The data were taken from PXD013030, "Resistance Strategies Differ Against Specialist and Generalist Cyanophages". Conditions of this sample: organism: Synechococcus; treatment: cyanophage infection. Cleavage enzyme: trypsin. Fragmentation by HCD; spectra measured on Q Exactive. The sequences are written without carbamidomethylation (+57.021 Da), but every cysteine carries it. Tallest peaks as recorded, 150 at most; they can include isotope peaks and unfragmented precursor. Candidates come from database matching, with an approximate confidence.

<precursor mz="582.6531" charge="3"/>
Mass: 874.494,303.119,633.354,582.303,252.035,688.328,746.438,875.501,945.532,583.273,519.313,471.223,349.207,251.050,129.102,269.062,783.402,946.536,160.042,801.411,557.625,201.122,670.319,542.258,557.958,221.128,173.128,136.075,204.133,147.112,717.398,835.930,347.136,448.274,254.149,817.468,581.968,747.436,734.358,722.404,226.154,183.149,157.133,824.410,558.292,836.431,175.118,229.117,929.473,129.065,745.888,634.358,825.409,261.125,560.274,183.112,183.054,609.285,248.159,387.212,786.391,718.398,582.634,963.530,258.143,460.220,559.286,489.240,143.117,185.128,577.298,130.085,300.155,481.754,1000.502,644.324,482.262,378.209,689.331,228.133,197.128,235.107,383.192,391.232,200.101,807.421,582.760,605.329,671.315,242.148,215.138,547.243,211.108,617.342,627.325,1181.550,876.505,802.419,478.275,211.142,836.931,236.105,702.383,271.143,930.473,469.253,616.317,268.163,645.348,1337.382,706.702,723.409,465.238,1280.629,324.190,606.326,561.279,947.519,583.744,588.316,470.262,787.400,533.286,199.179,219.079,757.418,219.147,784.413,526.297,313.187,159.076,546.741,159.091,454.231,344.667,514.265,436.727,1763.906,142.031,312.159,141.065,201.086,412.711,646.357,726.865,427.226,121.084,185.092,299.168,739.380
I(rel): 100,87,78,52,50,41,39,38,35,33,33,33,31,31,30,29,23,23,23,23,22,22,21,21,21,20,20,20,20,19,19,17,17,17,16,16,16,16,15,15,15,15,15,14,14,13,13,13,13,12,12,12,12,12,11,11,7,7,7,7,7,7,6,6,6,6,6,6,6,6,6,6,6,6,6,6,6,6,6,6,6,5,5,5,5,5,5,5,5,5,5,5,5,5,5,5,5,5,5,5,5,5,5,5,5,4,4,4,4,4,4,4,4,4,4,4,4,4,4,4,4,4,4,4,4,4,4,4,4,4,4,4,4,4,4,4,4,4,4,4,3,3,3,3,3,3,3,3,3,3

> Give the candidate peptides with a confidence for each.
EVLM[+15.9949]AQIAGAINAVTTK
Estimated confidence: 99%

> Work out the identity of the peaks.
| m/z | ion |
|---|---|
| 129.065 | AG internal |
| 129.102 | y1-H2O |
| 130.085 | y1-NH3 |
| 147.112 | y1 |
| 157.133 | IA-CO internal |
| 185.128 | IA internal |
| 200.101 | AQ internal |
| 201.122 | a2 |
| 211.108 | b2-H2O |
| 219.079 | M[+15.9949]A internal |
| 228.133 | IN internal |
| 229.117 | b2 |
| 242.148 | QI internal |
| 248.159 | y2 |
| 261.125 | LM[+15.9949] internal |
| 299.168 | AIN internal |
| 313.187 | AQI internal |
| 324.190 | b3-H2O |
| 347.136 | M[+15.9949]AQ internal |
| 349.207 | y3 |
| 448.274 | y4 |
| 460.220 | LM[+15.9949]AQ internal |
| 471.223 | b4-H2O |
| 489.240 | b4 |
| 519.313 | y5 |
| 542.258 | b5-H2O |
| 560.274 | b5 |
| 561.279 | b5 iso1 |
| 633.354 | y6 |
| 634.358 | y6 iso1 |
| 670.319 | b6-H2O |
| 688.328 | b6 |
| 689.331 | b6 iso1 |
| 746.438 | y7 |
| 747.436 | y7 iso1 |
| 783.402 | b7-H2O |
| 784.413 | b7-H2O iso1 |
| 801.411 | b7 |
| 802.419 | b7 iso1 |
| 817.468 | y8 |
| 874.494 | y9 |
| 875.501 | y9 iso1 |
| 876.505 | y9 iso2 |
| 929.473 | b9 |
| 930.473 | b9 iso1 |
| 945.532 | y10 |
| 946.536 | y10 iso1 |
| 1000.502 | b10 |

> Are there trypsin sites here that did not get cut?
Zero.

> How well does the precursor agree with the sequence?
Taking 582.6537 as the calculated m/z, the error equals -1.1 ppm.

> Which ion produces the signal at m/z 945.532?
That's y10 at m/z 945.532, in other words the last 10 residues (AGAINAVTTK), charge 1+.

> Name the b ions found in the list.
b2, b4, b5, b6, b7, b9 and b10.